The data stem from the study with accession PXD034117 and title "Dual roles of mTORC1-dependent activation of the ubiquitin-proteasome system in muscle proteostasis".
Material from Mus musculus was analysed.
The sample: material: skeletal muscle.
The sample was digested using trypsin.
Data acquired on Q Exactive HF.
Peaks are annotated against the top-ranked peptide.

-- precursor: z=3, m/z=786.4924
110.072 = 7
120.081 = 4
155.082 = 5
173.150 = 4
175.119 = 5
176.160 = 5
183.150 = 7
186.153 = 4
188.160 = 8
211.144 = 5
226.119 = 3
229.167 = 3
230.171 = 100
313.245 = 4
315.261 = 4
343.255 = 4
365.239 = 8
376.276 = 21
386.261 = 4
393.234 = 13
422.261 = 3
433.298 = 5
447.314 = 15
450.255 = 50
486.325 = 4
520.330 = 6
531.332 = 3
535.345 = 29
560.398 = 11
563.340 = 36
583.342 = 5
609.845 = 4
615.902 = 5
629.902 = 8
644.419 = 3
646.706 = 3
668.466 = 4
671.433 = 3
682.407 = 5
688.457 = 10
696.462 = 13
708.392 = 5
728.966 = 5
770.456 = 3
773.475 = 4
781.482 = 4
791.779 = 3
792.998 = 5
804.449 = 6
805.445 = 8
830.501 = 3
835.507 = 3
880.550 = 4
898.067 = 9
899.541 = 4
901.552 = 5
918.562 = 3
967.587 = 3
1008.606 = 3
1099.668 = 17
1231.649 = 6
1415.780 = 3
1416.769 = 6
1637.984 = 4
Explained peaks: 376.276 [y1 +K[TMT6plex]], 447.314 [y2 +A], 560.398 [y3 +L], 688.457 [y4 +Q], 1099.668 [y8], 728.966 [y9(2+) +K[TMT6plex]], 792.998 [y11(2+) +GA], 898.067 [y13(2+) +PI], 393.234 [b1 +[TMT6plex]-Y], 450.255 [b2 +G], 563.340 [b3 +I], 773.475 [b5 +PI], 830.501 [b6 +G], 629.902 [b8(2+) +AK[TMT6plex]], 835.507 [b12(2+)], 899.541 [b13(2+) +Q], 671.433 [y4-NH3], 365.239 [a1], 422.261 [a2], 535.345 [a3], 183.150 [IP-CO internal], 211.144 [IP internal], 486.325 [GAK[TMT6plex] internal], 696.462 [PIGAK[TMT6plex] internal], 230.171 [cleaved tag]
Best candidate: [TMT6plex]-YGIPIGAK[TMT6plex]PTNVQLAK[TMT6plex]
Estimated probability: 0.99
Alternative assignments: -
Modified residues: a TMT 6/10/11-plex tag on the N-terminus, a TMT 6/10/11-plex tag on K8 and a TMT 6/10/11-plex tag on K16; Formula: C101[13C]12H188N23[15N]3O27; Error: +4.4 ppm; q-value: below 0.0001; Organism: Mus musculus; Observed mass: 2356.455 Da